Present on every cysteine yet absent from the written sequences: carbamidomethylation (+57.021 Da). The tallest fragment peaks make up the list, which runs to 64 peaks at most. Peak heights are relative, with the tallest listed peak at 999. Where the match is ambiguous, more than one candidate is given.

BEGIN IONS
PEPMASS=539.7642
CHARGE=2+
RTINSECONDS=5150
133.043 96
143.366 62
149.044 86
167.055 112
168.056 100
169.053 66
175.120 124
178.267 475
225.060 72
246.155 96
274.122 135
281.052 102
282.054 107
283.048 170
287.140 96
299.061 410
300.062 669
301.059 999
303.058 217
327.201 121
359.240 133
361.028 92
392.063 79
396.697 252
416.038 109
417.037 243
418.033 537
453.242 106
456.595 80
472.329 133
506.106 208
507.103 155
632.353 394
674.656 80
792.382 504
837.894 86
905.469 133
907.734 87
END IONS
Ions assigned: 133.043 -> immonium C(cam); 175.120 -> y1; 246.155 -> y2; 287.140 -> b2; 359.240 -> y3; 396.697 -> y6++; 453.242 -> y7++; 472.329 -> y4; 632.353 -> y5; 792.382 -> y6; 905.469 -> y7
Top hit: [Acetyl]-MLCCLLAR - 99%
Molecular formula: C44H79N13O12S3
Calculated monoisotopic mass: 1077.5133 Da
Error: +0.5 ppm
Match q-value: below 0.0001
Organism: Mus musculus
Measured neutral mass: 1077.514 Da
Residues the ladder does not order: none

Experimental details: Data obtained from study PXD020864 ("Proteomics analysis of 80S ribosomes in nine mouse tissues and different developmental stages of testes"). This sample is of Mus musculus origin. Sample details: material: kidney; time: adult; extract: 80S ribosome (monosome) proteins. The protease used was trypsin. The peptide ions were fragmented by HCD; the mass spectrometer was Orbitrap Fusion Lumos.